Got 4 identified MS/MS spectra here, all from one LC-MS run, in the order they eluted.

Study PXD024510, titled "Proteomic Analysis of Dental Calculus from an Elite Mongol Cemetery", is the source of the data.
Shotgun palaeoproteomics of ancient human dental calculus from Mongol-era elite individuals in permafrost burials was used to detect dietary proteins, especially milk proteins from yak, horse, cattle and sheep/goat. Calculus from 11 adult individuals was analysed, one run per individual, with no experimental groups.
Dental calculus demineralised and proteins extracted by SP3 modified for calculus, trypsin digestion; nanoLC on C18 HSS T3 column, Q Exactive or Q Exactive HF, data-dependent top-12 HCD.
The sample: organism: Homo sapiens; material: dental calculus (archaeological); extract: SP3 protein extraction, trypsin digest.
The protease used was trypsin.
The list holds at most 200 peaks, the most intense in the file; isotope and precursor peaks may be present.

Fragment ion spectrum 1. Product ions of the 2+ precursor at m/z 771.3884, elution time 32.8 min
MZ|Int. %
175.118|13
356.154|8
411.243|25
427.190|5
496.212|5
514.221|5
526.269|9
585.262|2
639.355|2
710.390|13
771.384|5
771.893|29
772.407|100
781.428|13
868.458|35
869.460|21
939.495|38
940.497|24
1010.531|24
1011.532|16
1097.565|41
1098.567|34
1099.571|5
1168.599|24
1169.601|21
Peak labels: 175.118: y1 +R, 411.243: y3 +HV, 526.269: y4 +D, 639.355: y5 +I, 710.390: y6 +A, 781.428: y7 +A, 868.458: y8 +S, 939.495: y9 +A, 1010.531: y10 +A, 1097.565: y11 +S, 1168.599: y12 +A, 356.154: b5-H2O, 427.190: b6-H2O, 514.221: b7-H2O, 585.262: b8-H2O, 771.384: p++, 869.460: y8 isotope, 940.497: y9 isotope, 1011.532: y10 isotope, 1098.567: y11 isotope, 1099.571: y11 2nd isotope, 1169.601: y12 isotope
Ranking:
1) GASSAASAASAAIDHVR	secure
Backbone bonds with an ion: 11 of 16

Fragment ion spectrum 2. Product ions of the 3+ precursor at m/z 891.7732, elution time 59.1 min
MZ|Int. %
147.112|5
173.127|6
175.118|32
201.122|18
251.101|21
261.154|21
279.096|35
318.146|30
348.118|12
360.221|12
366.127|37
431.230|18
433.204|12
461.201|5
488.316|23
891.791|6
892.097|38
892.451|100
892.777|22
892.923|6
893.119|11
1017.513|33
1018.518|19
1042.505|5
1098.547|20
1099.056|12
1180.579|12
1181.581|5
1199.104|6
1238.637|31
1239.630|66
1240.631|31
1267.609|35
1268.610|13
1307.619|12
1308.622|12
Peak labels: 147.112: y1 +K, 261.154: y3 +GG, 360.221: y4 +V, 488.316: y5 +K, 1017.513: y10, 1180.579: y11 +Y, 1267.609: y12 +S, 279.096: b2 +YD, 366.127: b3 +S, 1307.619: b11, 348.118: b3-H2O, 461.201: b4-H2O, 251.101: a2, 173.127: internal-SI-CO, 201.122: internal-SI, 1018.518: y10 isotope, 1181.581: y11 isotope, 1268.610: y12 isotope, 1308.622: b11 isotope
Ranking:
1) YDSILGRFPEEVSYDDDAIKVGGK	probable
Backbone bonds with an ion: 10 of 23

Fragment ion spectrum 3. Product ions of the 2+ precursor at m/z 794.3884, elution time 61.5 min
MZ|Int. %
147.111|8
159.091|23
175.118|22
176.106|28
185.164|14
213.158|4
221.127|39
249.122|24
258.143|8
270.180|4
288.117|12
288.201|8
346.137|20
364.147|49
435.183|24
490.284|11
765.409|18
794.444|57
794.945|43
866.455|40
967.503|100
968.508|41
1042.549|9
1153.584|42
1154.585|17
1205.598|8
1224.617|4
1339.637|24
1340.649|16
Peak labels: 147.111: y1 +K, 490.284: y4 +TIE, 765.409: y6 +FQ, 866.455: y7 +T, 967.503: y8 +T, 1153.584: y9 +W, 1224.617: y10 +A, 1339.637: y11 +D, 249.122: b2 +FT, 364.147: b3 +D, 435.183: b4 +A, 258.143: y2-H2O, 346.137: b3-H2O, 221.127: a2, 288.117: internal-TDA, 159.091: imm W, 968.508: y8 isotope, 1154.585: y9 isotope, 1340.649: y11 isotope
Ranking:
1) FTDAWTTFQTIEK	secure
Backbone bonds with an ion: 8 of 12

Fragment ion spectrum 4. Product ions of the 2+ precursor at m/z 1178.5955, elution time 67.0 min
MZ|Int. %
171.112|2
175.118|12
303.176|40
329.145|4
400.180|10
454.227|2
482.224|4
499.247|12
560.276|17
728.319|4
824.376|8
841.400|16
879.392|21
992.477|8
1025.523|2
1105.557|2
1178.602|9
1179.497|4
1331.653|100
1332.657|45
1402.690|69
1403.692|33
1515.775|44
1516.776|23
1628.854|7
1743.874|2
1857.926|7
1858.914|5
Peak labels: 175.118: y1 +R, 303.176: y2 +Q, 560.276: y5 +AAD, 879.392: y8 +GFD, 992.477: y9 +I, 1105.557: y10 +I, 1331.653: y12 +PE, 1402.690: y13 +A, 1515.775: y14 +I, 1628.854: y15 +I, 1743.874: y16 +D, 1857.926: y17 +N, 171.112: b2 +AV, 400.180: b4 +DN, 499.247: b5 +V, 728.319: b7 +ND, 841.400: b8 +I, 1025.523: b10 +IA, 482.224: b5-NH3, 824.376: b8-NH3, 329.145: internal-VDN, 1332.657: y12 isotope, 1403.692: y13 isotope, 1516.776: y14 isotope, 1858.914: y17 isotope
Ranking:
1) AVDNVNDIIAPEIIGFDAADQR	secure
Backbone bonds with an ion: 14 of 21